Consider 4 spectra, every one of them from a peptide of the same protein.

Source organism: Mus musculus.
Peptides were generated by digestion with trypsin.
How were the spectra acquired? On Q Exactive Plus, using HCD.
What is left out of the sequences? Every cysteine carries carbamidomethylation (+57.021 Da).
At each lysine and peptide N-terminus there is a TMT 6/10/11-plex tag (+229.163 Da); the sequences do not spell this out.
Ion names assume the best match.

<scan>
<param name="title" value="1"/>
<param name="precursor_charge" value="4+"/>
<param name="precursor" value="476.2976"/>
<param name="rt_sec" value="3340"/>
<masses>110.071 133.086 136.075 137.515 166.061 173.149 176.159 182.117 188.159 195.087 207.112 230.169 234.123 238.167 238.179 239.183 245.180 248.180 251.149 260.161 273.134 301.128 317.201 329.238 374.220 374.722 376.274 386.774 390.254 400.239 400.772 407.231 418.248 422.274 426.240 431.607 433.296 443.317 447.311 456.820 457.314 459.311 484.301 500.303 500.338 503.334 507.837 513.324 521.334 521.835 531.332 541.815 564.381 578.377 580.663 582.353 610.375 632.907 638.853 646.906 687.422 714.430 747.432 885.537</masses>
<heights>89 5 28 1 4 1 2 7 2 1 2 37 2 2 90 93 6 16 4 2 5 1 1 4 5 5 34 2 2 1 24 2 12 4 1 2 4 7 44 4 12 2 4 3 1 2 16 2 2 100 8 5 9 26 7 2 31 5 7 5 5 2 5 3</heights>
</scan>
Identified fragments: Imm-H (110.071), Imm-Y (136.075), tag ion (230.169), internal IH (251.149), internal HY-28 (273.134), internal HY (301.128), b1 (329.238), y4(2+) (374.220), y1 (376.274), b3(2+) (400.772), b7(3+) (431.607), y2 (447.311), b4(2+) (457.314), b5-17(2+) (513.324), b5(2+) (521.835), b6(2+) (578.377), y3 (610.375), b7(2+) (646.906), internal NKIE (714.430), y4 (747.432)
Best hit: VNKIEIHYAK 0.99

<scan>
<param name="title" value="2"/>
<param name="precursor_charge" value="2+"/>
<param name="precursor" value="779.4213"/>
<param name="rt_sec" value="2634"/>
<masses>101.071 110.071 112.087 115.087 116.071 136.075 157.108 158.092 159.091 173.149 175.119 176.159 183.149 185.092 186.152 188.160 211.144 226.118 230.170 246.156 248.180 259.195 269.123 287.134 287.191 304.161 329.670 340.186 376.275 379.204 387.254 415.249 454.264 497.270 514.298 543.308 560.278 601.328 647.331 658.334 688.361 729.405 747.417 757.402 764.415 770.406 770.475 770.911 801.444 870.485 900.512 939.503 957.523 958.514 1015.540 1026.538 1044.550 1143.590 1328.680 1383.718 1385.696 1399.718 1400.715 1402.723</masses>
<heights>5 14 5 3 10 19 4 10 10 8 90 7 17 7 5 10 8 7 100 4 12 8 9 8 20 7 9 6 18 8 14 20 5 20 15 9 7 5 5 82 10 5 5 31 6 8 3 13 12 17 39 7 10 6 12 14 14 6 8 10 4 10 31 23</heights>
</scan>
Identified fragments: Imm-Q (101.071), Imm-R-17 (112.087), y1-18 (157.108), y1-17 (158.092), y1 (175.119), internal PL-28 (183.149), internal SP (185.092), internal PL (211.144), tag ion (230.170), a1 (259.195), y2-17 (287.134), b1 (287.191), y2 (304.161), internal PLE (340.186), a2 (387.254), b2 (415.249), y4-17 (497.270), y4 (514.298), b3 (543.308), y5 (601.328), b4 (658.334), y6 (688.361), a5 (729.405), b5 (757.402), precursor-17(2+) (770.911), y7 (801.444), b6 (870.485), y8 (900.512), b7-18 (939.503), b7 (957.523), y9 (1015.540), b8-18 (1026.538), b8 (1044.550), y10 (1143.590), b11 (1383.718)
Best hit: GQQDVLSSPLER 0.99

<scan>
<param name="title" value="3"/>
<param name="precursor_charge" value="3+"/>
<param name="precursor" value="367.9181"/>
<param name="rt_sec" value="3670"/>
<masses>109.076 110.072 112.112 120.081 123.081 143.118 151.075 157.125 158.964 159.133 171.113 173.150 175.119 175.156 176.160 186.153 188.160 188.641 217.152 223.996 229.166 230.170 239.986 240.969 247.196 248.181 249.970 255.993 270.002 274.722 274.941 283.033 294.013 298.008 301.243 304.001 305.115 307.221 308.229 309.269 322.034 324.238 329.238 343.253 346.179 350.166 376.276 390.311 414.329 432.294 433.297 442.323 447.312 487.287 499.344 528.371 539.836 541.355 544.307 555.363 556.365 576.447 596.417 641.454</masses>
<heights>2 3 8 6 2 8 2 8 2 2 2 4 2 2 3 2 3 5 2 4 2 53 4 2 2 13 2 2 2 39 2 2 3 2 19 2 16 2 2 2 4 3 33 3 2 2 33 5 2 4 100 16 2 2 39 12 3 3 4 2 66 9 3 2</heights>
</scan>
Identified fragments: internal LG-28 (143.118), internal LG (171.113), y1(2+) (188.641), y2(2+) (217.152), tag ion (230.170), a1 (301.243), b1 (329.238), y1 (376.276), a2 (414.329), y2 (433.297), b2 (442.323), b3 (499.344), y3-18 (528.371), b4 (556.365)
Best hit: VLGGLGK 0.95

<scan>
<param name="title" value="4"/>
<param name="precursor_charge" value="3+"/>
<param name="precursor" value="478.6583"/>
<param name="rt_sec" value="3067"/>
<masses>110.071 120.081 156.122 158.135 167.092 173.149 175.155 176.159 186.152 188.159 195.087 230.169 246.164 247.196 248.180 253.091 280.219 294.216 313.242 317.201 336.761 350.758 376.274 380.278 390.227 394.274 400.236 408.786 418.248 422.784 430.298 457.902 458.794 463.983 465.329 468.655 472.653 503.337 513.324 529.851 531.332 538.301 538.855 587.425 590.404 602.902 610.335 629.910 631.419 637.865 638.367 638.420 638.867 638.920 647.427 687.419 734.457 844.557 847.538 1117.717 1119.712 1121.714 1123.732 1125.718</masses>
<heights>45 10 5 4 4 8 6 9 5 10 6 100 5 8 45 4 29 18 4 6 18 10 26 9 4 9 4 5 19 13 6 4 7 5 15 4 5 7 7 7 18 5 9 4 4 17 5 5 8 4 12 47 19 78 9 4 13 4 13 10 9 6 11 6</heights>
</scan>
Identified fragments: tag ion (230.169), b1(2+) (294.216), b2(2+) (350.758), y1 (376.274), b3(2+) (394.274), b4(2+) (422.784), precursor-18(3+) (472.653), b6(2+) (529.851), b1 (587.425), y3 (590.404), y4 (647.427), y5 (734.457), b4 (844.557), y6 (847.538)
Best hit: KLSGLTK 0.99

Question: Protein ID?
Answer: Condensin complex subunit 2 (Ncaph, Q8C156).

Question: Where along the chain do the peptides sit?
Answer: GQQDVLSSPLER (18-29), VLGGLGK (174-180), VNKIEIHYAK (618-627), KLSGLTK (676-682).

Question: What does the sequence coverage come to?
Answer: Residues covered: 36; residues in the protein: 731; coverage: 5%.